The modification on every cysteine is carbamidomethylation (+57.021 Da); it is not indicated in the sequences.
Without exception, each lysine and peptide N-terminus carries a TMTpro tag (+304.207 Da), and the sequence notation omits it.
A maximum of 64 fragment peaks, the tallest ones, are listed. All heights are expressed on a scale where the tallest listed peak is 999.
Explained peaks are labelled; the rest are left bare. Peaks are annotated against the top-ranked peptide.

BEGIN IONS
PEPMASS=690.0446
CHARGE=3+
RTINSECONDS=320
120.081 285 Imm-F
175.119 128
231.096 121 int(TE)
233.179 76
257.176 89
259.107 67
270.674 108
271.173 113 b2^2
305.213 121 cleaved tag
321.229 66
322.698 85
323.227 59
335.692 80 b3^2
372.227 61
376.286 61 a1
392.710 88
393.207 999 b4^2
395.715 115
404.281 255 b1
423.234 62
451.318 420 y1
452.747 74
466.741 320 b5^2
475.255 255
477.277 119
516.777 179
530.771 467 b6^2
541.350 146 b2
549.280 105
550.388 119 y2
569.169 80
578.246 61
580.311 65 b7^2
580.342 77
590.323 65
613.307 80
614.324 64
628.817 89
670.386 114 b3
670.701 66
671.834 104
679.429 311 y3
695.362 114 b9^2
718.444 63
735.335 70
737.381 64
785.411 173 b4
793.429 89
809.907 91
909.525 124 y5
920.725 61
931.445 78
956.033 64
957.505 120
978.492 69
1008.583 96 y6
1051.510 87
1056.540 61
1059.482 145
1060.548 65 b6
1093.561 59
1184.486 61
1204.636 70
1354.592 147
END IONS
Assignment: VHEDFQVTEEVK - 0.99
Chemical formula: C80[13C]14H148N18[15N]4O29
Precursor error: -0.7 ppm
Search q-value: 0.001
Precursor neutral mass: 2067.112 Da
Residues whose order the peaks leave open: T8-E9

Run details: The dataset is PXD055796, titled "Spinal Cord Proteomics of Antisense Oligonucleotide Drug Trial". The sample derives from Homo sapiens. The sample: run type: fraction series; material: spinal cord tissue; extract: high-pH reversed-phase peptide fraction; fraction: 54. Digest: trypsin. Instrument: Orbitrap Astral; fragmentation: HCD.